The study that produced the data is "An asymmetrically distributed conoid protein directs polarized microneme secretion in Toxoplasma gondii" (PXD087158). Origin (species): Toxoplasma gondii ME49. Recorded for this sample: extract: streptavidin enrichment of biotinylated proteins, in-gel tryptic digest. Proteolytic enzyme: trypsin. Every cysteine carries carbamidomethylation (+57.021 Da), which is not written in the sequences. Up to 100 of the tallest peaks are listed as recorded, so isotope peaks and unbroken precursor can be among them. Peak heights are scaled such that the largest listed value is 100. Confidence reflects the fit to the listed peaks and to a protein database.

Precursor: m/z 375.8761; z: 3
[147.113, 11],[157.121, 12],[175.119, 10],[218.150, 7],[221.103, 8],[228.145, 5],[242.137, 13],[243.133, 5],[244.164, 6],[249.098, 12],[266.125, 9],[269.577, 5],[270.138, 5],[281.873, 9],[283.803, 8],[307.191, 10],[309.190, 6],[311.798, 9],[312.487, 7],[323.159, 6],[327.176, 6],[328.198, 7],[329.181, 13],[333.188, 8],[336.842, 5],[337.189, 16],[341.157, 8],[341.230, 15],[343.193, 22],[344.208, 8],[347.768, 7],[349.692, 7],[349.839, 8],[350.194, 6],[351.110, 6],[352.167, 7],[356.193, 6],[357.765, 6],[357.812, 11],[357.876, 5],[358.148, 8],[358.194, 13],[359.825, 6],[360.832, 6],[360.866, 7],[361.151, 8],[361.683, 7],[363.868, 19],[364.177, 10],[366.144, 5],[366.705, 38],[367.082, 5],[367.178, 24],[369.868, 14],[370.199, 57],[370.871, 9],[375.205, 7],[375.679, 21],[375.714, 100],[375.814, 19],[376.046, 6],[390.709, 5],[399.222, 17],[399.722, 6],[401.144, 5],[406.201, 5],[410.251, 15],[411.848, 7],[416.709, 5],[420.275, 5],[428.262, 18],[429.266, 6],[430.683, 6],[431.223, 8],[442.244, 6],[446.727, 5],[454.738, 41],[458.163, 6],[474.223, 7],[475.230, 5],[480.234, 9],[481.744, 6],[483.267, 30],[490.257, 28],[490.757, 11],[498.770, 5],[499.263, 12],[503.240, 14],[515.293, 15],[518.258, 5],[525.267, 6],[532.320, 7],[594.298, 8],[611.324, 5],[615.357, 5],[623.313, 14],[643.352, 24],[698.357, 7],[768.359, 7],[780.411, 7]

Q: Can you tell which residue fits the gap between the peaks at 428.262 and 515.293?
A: Difference 87.031, in line with serine (S) (residue mass 87.032).

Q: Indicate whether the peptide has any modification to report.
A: No, there is none to report.

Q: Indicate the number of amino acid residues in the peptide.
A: Length: 10 residues.

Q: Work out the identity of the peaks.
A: {"147.113": "y1", "218.150": "y2", "483.267": "y4", "242.137": "y4^2", "611.324": "y5", "698.357": "y6", "228.145": "b2", "341.230": "b3", "428.262": "b4", "515.293": "b5", "643.352": "b6", "780.411": "b7", "390.709": "b7^2", "454.738": "b8^2", "490.257": "b9^2", "328.198": "y3-18", "329.181": "y3-17", "594.298": "y5-17", "768.359": "y7-17", "410.251": "b4-18", "481.744": "b9-17^2", "615.357": "a6", "369.868": "parent-18^3", "370.199": "parent-17^3", "429.266": "b4 iso1", "490.757": "b9^2 iso1"}

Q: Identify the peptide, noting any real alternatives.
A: RALSSQHQAK
Confidence: very high, 99%